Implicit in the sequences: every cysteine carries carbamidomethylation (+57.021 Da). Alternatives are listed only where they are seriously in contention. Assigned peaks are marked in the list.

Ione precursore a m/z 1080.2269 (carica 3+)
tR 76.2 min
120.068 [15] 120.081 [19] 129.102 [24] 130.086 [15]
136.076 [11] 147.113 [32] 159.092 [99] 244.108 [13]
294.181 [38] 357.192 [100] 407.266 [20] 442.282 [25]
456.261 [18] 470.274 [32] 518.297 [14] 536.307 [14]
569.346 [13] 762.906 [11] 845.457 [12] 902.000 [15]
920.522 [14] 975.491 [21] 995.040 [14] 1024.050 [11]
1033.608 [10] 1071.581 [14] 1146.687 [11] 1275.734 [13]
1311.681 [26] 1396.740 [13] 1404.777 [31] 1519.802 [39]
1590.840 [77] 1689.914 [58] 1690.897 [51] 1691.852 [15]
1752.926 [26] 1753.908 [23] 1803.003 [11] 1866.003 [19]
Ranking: no peptide assigned
Neutral mass: 3237.659 Da

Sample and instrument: The sample: organism: Metallosphaera javensis; material: whole cells; treatment: none (host monoculture). Cleaved with trypsin. For these measurements the instrument was Orbitrap Exploris 480 and fragmentation was done by HCD.